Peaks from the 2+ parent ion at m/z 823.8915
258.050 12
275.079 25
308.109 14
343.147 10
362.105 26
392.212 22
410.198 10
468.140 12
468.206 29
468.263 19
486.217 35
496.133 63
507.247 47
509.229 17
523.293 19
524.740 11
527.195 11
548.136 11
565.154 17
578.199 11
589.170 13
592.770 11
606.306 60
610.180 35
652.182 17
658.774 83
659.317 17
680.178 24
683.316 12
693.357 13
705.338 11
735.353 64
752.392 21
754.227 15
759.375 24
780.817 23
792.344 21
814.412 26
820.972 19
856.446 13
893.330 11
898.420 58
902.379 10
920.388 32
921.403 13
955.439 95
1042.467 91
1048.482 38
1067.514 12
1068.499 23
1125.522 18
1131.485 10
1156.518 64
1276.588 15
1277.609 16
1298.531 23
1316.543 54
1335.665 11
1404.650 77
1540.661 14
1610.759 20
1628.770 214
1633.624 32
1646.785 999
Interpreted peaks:
* 920.388 = y7
* 1048.482 = y8
* 524.740 = y8++
* 1276.588 = y10
* 1404.650 = y11
* 759.375 = y12++
* 486.217 = b4
* 856.446 = b7
* 902.379 = y7-H2O
* 468.206 = b4-H2O
* 1646.785 = prec
Proposed sequence: ELQDLKEEEEEQK
Probability correct: 0.90
Competing matches: none
Mods: none | Elemental formula: C68H111N17O30 | Explained intensity: 44% | Cleavages seen: 7 of 12 | From protein: Inositol 1,4,5-triphosphate receptor associated 1 (IRAG1, Q9Y6F6) | Protein's organism: Homo sapiens | Residues whose order the peaks leave open: E8-K13

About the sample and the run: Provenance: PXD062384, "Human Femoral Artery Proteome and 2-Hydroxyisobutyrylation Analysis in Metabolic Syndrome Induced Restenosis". The analysed material came from Homo sapiens. Tissue ground in liquid nitrogen, lysed in Triton X-100 buffer with protease inhibitors, acetone precipitated, trypsin digested, reduced and alkylated, desalted on Strata X SPE; Khib peptide enrichment for the modification analysis; timsTOF Pro LC-MS/MS. Proteolysis was carried out with trypsin. Instrument: timsTOF Pro. Peaks come from MaxQuant's processed lists, in which most multiply charged fragments are given as 1+.